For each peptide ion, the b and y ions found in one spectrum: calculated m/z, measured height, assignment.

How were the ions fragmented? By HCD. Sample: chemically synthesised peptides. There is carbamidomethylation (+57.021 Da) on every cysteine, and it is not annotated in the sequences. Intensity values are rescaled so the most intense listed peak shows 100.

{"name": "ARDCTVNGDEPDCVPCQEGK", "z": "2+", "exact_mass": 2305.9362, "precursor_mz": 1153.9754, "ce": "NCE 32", "ms2": [[204.134, 8, "y2"], [333.177, 5, "y3"], [461.235, 7, "y4"], [703.319, 5, "b6"], [718.319, 100, "y6"], [817.362, 10, "b7"], [817.387, 10, "y7"], [977.418, 10, "y8"], [989.411, 32, "b9"], [1118.453, 28, "b10"], [1118.457, 28, "y19^2"], [1189.498, 14, "y10"], [1318.540, 5, "y11"], [1330.533, 20, "b12"], [1490.563, 10, "b13"], [1490.589, 10, "y13"], [1589.632, 42, "b14"]]}

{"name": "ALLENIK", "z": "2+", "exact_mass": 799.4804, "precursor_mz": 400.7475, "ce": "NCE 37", "ms2": [[147.113, 78, "y1"], [185.128, 66, "b2"], [260.197, 71, "y2"], [298.213, 2, "b3"], [308.687, 1, "y5^2"], [374.240, 78, "y3"], [503.282, 72, "y4"], [616.366, 100, "y5"], [729.451, 5, "y6"]]}

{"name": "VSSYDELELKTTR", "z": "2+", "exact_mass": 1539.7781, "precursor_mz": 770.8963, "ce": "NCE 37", "ms2": [[175.119, 29, "y1"], [187.108, 26, "b2"], [274.140, 6, "b3"], [276.167, 15, "y2"], [377.214, 48, "y3"], [430.764, 4, "y7^2"], [495.285, 6, "y8^2"], [505.309, 49, "y4"], [552.230, 3, "b5"], [552.798, 13, "y9^2"], [618.393, 76, "y5"], [634.330, 10, "y10^2"], [677.846, 9, "y11^2"], [681.273, 2, "b6"], [721.362, 9, "y12^2"], [747.436, 93, "y6"], [860.520, 77, "y7"], [989.563, 71, "y8"], [1104.589, 100, "y9"], [1267.653, 30, "y10"], [1354.685, 32, "y11"], [1441.717, 19, "y12"]]}

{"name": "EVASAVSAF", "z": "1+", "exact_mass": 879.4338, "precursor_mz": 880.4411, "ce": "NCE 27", "ms2": [[166.086, 4, "y1"], [229.118, 13, "b2"], [237.123, 6, "y2"], [300.155, 22, "b3"], [324.155, 12, "y3"], [387.187, 25, "b4"], [423.224, 11, "y4"], [458.225, 100, "b5"], [494.261, 12, "y5"], [557.293, 59, "b6"], [581.293, 7, "y6"], [644.325, 21, "b7"], [652.330, 5, "y7"], [715.362, 12, "b8"]]}

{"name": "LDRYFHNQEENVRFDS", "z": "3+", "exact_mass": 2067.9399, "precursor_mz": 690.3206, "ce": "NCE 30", "ms2": [[106.050, 6, "y1"], [221.077, 5, "y2"], [229.118, 6, "b2"], [368.145, 4, "y3"], [385.219, 18, "b3"], [416.709, 63, "b6^2"], [473.730, 100, "b7^2"], [524.246, 32, "y4"], [537.759, 70, "b8^2"], [548.283, 7, "b4"], [562.254, 7, "y9^2"], [602.281, 52, "b9^2"], [619.276, 5, "y10^2"], [623.315, 20, "y5"], [666.802, 22, "b10^2"], [687.805, 24, "y11^2"], [695.351, 46, "b5"], [723.823, 14, "b11^2"], [737.358, 35, "y6"], [761.339, 5, "y12^2"], [773.358, 7, "b12^2"], [832.410, 61, "b6"], [866.400, 62, "y7"], [946.453, 17, "b7"], [978.435, 10, "y15^2"], [995.443, 59, "y8"], [1074.512, 4, "b8"], [1123.501, 24, "y9"], [1237.544, 21, "y10"]]}

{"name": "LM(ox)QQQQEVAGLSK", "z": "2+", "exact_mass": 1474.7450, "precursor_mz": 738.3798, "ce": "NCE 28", "ms2": [[147.113, 14, "y1"], [234.145, 85, "y2"], [261.127, 78, "b2"], [347.229, 15, "y3"], [389.185, 36, "b3"], [404.250, 70, "y4"], [475.287, 88, "y5"], [480.261, 3, "y9^2"], [517.244, 26, "b4"], [544.291, 1, "y10^2"], [574.356, 37, "y6"], [608.320, 41, "y11^2"], [645.302, 16, "b5"], [681.838, 46, "y12^2"], [703.398, 39, "y7"], [773.361, 8, "b6"], [831.457, 53, "y8"], [902.404, 9, "b7"], [959.516, 60, "y9"], [1001.472, 12, "b8"], [1072.509, 10, "b9"], [1087.574, 51, "y10"], [1129.531, 8, "b10"], [1215.633, 100, "y11"], [1242.615, 12, "b11"], [1329.647, 2, "b12"]]}

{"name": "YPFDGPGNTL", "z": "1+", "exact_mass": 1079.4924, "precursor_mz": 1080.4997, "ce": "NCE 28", "ms2": [[261.123, 18, "b2"], [408.192, 7, "b3"], [501.267, 100, "y5"], [523.219, 34, "b4"], [558.288, 89, "y6"], [580.240, 23, "b5"], [673.315, 25, "y7"], [677.293, 5, "b6"], [734.314, 15, "b7"], [820.384, 24, "y8"], [848.357, 37, "b8"], [917.436, 68, "y9"], [949.405, 36, "b9"]]}

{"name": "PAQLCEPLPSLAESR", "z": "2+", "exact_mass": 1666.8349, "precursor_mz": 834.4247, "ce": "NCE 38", "ms2": [[169.097, 18, "b2"], [175.119, 8, "y1"], [262.151, 23, "y2"], [297.156, 88, "b3"], [380.203, 2, "y7^2"], [391.194, 4, "y3"], [410.240, 12, "b4"], [462.231, 7, "y4"], [570.270, 3, "b5"], [575.315, 3, "y5"], [662.347, 4, "y6"], [759.400, 42, "y7"], [796.366, 1, "b7"], [872.484, 5, "y8"], [969.536, 100, "y9"], [1098.579, 18, "y10"], [1258.610, 33, "y11"], [1371.694, 16, "y12"], [1499.752, 2, "y13"], [1570.789, 1, "y14"]]}

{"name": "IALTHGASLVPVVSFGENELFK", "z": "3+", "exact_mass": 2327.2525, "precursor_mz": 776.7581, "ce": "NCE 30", "ms2": [[147.113, 6, "y1"], [185.128, 2, "b2"], [294.181, 10, "y2"], [407.265, 6, "y3"], [432.751, 3, "b9^2"], [482.285, 7, "b10^2"], [492.245, 3, "y8^2"], [530.811, 13, "b11^2"], [536.308, 7, "y4"], [536.319, 7, "b5"], [580.345, 2, "b12^2"], [593.341, 4, "b6"], [650.351, 8, "y5"], [664.378, 12, "b7"], [683.356, 14, "y12^2"], [751.410, 21, "b8"], [779.393, 9, "y6"], [836.415, 47, "y7"], [864.494, 34, "b9"], [963.562, 100, "b10"], [983.483, 27, "y8"], [1070.515, 52, "y9"], [1159.683, 13, "b12"], [1169.584, 36, "y10"], [1258.752, 2, "b13"], [1268.652, 5, "y11"], [1365.705, 15, "y12"]]}

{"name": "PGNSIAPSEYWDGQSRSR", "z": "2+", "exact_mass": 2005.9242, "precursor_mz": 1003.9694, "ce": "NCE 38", "ms2": [[155.081, 22, "b2"], [175.119, 17, "y1"], [262.151, 16, "y2"], [269.124, 76, "b3"], [356.156, 71, "b4"], [418.252, 2, "y3"], [469.241, 11, "b5"], [540.278, 11, "b6"], [577.771, 4, "y9^2"], [637.330, 2, "b7"], [690.364, 100, "y6"], [734.334, 17, "y12^2"], [769.853, 11, "y13^2"], [826.395, 3, "y14^2"], [955.443, 7, "y17^2"], [1154.534, 3, "y9"], [1317.575, 6, "b12"], [1467.661, 10, "y12"]]}

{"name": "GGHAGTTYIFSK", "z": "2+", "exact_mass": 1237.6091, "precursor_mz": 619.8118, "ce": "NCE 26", "ms2": [[115.050, 1, "b2"], [147.113, 13, "y1"], [234.145, 34, "y2"], [252.109, 77, "b3"], [323.146, 56, "b4"], [373.167, 1, "b8^2"], [380.168, 10, "b5"], [381.213, 36, "y3"], [429.709, 3, "b9^2"], [481.215, 7, "b6"], [494.297, 9, "y4"], [503.243, 2, "b10^2"], [546.759, 2, "b11^2"], [562.790, 100, "y10^2"], [582.263, 4, "b7"], [591.301, 9, "y11^2"], [657.361, 5, "y5"], [745.326, 13, "b8"], [758.408, 9, "y6"], [858.410, 25, "b9"], [859.456, 13, "y7"], [916.477, 70, "y8"], [987.515, 57, "y9"], [1005.479, 15, "b10"], [1092.511, 5, "b11"]]}

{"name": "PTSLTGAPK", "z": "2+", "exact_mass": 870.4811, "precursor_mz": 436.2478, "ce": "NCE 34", "ms2": [[147.113, 38, "y1"], [199.108, 31, "b2"], [237.140, 5, "y5^2"], [244.166, 100, "y2"], [286.140, 7, "b3"], [315.203, 9, "y3"], [372.224, 12, "y4"], [473.272, 23, "y5"], [586.356, 14, "y6"], [673.388, 61, "y7"], [774.436, 69, "y8"]]}

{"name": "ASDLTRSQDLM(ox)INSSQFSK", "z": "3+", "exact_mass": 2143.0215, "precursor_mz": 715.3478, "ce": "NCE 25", "ms2": [[147.113, 12, "y1"], [159.076, 19, "b2"], [234.145, 16, "y2"], [274.103, 19, "b3"], [381.213, 14, "y3"], [387.187, 9, "b4"], [399.193, 3, "y7^2"], [455.735, 11, "y8^2"], [487.731, 28, "b9^2"], [488.235, 14, "b5"], [509.272, 8, "y4"], [529.253, 29, "y9^2"], [544.273, 35, "b10^2"], [585.795, 25, "y10^2"], [596.304, 21, "y5"], [617.790, 78, "b11^2"], [643.308, 3, "y11^2"], [644.336, 12, "b6"], [674.332, 12, "b12^2"], [683.336, 44, "y6"], [707.338, 4, "y12^2"], [731.354, 11, "b13^2"], [731.368, 11, "b7"], [750.854, 3, "y13^2"], [774.870, 5, "b14^2"], [797.379, 100, "y7"], [828.904, 13, "y14^2"], [859.427, 8, "b8"], [879.428, 38, "y15^2"], [910.463, 69, "y8"], [935.970, 16, "y16^2"], [955.949, 3, "b17^2"], [974.454, 35, "b9"], [993.483, 44, "y17^2"], [1037.000, 10, "y18^2"], [1057.498, 31, "y9"], [1087.538, 27, "b10"], [1170.582, 5, "y10"], [1234.573, 24, "b11"], [1285.609, 4, "y11"]]}